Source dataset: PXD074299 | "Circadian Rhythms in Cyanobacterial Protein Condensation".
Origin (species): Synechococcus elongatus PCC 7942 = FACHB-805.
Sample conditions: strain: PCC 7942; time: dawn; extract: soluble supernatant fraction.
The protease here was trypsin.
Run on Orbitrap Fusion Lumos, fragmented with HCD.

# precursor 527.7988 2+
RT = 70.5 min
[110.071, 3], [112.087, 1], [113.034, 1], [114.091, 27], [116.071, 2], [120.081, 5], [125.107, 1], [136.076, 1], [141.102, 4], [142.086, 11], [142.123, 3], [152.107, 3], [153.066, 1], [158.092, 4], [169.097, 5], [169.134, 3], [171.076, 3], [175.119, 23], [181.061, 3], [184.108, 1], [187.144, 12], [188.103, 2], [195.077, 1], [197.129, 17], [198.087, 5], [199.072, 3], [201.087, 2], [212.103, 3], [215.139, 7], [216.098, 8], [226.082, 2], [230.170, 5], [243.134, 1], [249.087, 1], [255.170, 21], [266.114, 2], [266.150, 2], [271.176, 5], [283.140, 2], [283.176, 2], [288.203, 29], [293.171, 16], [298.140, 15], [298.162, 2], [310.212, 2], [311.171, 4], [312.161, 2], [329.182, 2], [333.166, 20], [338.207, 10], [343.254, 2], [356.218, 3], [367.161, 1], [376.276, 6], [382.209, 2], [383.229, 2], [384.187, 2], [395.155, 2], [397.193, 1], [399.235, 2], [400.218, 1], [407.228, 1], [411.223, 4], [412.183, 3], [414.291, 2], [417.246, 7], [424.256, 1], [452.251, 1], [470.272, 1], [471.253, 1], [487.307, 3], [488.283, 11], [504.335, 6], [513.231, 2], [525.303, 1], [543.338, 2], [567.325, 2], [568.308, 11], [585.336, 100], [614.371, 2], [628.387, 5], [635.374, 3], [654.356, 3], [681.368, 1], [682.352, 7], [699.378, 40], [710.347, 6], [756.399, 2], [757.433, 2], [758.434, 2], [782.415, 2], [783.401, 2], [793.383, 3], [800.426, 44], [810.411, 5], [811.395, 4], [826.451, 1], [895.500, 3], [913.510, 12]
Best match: (+42.01)-VLTNPAEIR
Estimated probability: 99%
Alternatives: nothing close
Mods: acetylation on the N-terminus; Calculated mass: 1053.5819 Da; Explained intensity: 78%; Backbone bonds with an ion: 8 of 8; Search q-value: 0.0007; Taxon: Synechococcus elongatus; Precursor neutral mass: 1053.583 Da; Order not fixed by the main ion series: none
Identified fragments: 585.336 [y5]; 800.426 [y7]; 699.378 [y6]; 288.203 [y2]; 114.091 [a1]; 175.119 [y1]; 255.170 [b2]; 197.129 [internal LT-H2O]; 293.171 [y5++]; 298.140 [internal PAE]; 913.510 [y8]; 187.144 [internal LT-CO]; 488.283 [y4]; 142.086 [b1]; 568.308 [y5-NH3]; 338.207 [b3-H2O]; 216.098 [internal TN]; 215.139 [internal LT]; 417.246 [y3]; 682.352 [y6-NH3]; 169.097 [internal PA]; 198.087 [internal TN-H2O]; 271.176 [y2-NH3]; 158.092 [y1-NH3]; 311.171 [internal LTN-H2O]; 141.102 [internal PA-CO]; 411.223 [internal PAEI]; 212.103 [internal NP]; 412.183 [internal NPAE]; 356.218 [b3]; 895.500 [y8-H2O]; 188.103 [internal TN-CO]; 782.415 [y7-H2O]; 283.140 [internal NPA]; 399.235 [y3-H2O]; 783.401 [y7-NH3]; 329.182 [internal LTN]; 384.187 [internal TNPA]; 201.087 [internal AE]; 681.368 [y6-H2O]; 400.218 [y3-NH3]; 243.134 [internal EI]; 184.108 [internal NP-CO]; 471.253 [y4-NH3]; 452.251 [b4-H2O]; 112.087 [immonium R-NH3]; 470.272 [y4-H2O]